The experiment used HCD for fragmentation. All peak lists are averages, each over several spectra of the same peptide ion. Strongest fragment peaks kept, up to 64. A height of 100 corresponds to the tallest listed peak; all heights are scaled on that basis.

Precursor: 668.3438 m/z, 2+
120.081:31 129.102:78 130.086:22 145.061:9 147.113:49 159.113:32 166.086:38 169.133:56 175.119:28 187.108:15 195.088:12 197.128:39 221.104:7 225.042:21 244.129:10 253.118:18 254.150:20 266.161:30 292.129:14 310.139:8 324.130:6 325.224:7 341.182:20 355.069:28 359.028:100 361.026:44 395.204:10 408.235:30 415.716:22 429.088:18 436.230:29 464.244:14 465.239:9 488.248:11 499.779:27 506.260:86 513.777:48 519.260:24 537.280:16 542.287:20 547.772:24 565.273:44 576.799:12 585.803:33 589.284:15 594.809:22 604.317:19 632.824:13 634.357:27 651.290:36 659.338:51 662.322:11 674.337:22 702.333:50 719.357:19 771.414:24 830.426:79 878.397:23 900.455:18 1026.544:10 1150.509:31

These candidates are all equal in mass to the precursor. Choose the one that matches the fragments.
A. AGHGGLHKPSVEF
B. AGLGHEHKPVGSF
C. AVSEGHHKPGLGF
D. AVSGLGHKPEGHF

B, sequence AGLGHEHKPVGSF.

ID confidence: 99%
Ion assignments:
m/z 506.260: y5
m/z 830.426: b8
m/z 169.133: int(PV-CO)
m/z 659.338: p-H2O 2+
m/z 702.333: b7
m/z 513.777: b10 2+
m/z 565.273: b6
m/z 197.128: int(PV)
m/z 166.086: y1
m/z 585.803: b12 2+
m/z 120.081: imm F
m/z 266.161: int(HK)
m/z 408.235: a5
m/z 436.230: b5
m/z 634.357: y6
m/z 771.414: y7
m/z 547.772: y10 2+
m/z 519.260: y9 2+
m/z 415.716: b8 2+
m/z 674.337: a7
m/z 341.182: int(PVGS)
m/z 254.150: int(PVG)
m/z 542.287: b11 2+
m/z 604.317: y11 2+
m/z 253.118: y2
m/z 900.455: y8
m/z 537.280: a6
m/z 292.129: y3-H2O
m/z 464.244: b9 2+
m/z 632.824: y12 2+
m/z 576.799: b12-H2O 2+
m/z 195.088: int(GH)
m/z 488.248: y5-H2O
m/z 1026.544: b10
m/z 244.129: int(VGS)
m/z 395.204: int(EHK)
m/z 145.061: int(GS)
m/z 310.139: y3
m/z 325.224: int(KPV)
m/z 324.130: int(GHE)